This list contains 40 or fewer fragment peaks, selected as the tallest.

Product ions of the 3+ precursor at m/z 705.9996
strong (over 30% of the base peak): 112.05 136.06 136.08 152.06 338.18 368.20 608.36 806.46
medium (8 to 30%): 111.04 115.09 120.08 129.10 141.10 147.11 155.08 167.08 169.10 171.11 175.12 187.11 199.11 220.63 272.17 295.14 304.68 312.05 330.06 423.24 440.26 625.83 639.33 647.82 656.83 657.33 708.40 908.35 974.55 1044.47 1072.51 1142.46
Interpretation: RGAT[Phospho]PESEYAPAPTPAPPAR
Conf.: 80%
Alternative assignments: RGATPES[Phospho]EYAPAPTPAPPAR (confidence 5%)
Protein: PAS domain-containing protein (NCU06390, Q7S9F7)
Residues: 601-620
Marked peaks, assuming the first:
* 175.12 = y1
* 440.26 = y4
* 220.63 = y4 2+
* 608.36 = y6
* 304.68 = y6 2+
* 806.46 = y8
* 974.55 = y10
* 908.35 = b8
* 1142.46 = b10
* 423.24 = y4-NH3
* 368.20 = b4-H3PO4
* 1044.47 = b10-H3PO4
* 136.08 = immonium Y

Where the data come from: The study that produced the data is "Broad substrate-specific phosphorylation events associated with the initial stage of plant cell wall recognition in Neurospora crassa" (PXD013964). Organism: Neurospora crassa. Conditions of this sample: strain: FGSC 2489; genotype: wild type; medium: Vogel's salts, pre-grown on 2% sucrose; treatment: D-galacturonic acid + L-rhamnose; dose: 1 mM each; time: 2 minute; extract: IMAC phosphopeptide enrichment. Peptides were generated by digestion with trypsin. The mass spectrometer used for acquisition was Q Exactive.